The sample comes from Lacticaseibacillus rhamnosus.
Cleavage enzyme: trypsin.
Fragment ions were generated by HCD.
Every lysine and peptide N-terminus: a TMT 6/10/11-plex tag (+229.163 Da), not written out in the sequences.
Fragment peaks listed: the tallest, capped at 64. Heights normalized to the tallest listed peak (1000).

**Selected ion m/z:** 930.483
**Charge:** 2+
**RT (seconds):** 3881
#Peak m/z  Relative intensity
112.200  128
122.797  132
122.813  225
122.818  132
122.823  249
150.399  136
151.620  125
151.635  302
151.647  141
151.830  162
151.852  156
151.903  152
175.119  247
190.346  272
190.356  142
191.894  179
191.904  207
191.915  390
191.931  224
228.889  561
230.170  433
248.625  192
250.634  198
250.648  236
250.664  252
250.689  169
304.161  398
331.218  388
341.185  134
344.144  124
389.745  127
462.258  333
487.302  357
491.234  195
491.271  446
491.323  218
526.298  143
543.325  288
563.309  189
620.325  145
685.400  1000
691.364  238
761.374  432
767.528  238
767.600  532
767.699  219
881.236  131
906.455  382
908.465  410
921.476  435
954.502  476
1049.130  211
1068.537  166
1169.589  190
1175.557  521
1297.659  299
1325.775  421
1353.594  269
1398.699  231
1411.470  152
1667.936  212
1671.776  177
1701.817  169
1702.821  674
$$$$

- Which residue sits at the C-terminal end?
  Arginine, R.

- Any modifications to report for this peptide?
  No, none.

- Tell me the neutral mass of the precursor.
  By the relation M = (m/z − 1.00728) × 2, M is 1858.951 Da.

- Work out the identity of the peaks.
  175.119 (y1), 230.170 (tag ion), 331.218 (b1), 462.258 (b2), 526.298 (y5-17), 543.325 (y5), 563.309 (b3), 620.325 (b4), 685.400 (y7), 691.364 (b5), 906.455 (b7), 921.476 (precursor-18^2), 954.502 (y10), 1068.537 (y11), 1169.589 (y12), 1175.557 (b10), 1297.659 (y14), 1398.699 (y15)

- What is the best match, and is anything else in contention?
  TMTGATNPGDAAPGTIR
Certainty: 0.99

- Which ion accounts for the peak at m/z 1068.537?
  Peak at m/z 1068.537, assigned y11: the last 11 residues (NPGDAAPGTIR), charge 1+.